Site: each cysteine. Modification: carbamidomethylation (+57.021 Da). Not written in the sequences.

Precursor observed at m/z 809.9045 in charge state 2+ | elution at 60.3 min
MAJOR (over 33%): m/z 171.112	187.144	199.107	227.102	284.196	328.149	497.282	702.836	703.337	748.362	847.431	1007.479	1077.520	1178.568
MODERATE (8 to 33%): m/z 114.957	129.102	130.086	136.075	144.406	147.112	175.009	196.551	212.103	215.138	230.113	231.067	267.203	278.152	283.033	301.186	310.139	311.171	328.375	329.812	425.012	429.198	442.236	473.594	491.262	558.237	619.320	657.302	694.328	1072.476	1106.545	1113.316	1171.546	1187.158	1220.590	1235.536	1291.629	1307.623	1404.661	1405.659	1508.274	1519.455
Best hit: ITPETTEVEQNVMK [near certain, 99%]
Mods: none
Theoretical neutral mass: 1617.7920 Da
Share of listed intensity explained: 47%
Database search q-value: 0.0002
Taxon: Sparus aurata
Observed mass: 1617.794 Da
Ion assignments: 147.112: y1, 278.152: y2, 491.262: y4, 619.320: y5, 748.362: y6, 847.431: y7, 1077.520: y9, 1178.568: y10, 1404.661: y12, 702.836: y12++, 215.138: b2, 129.102: y1-H2O, 130.086: y1-NH3, 694.328: y12-NH3++, 187.144: a2, 284.196: a3, 310.139: int. TPE-H2O, 328.149: int. TPE, 429.198: int. TPET, 558.237: int. PETTE, 657.302: int. PETTEV, 703.337: y12++ isotope, 1405.659: y12 isotope

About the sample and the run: Origin (species): Sparus aurata. The sample: material: liver; trial: net handling; time: 45 days. The digestion used trypsin. Mass spectrometer used: Q Exactive.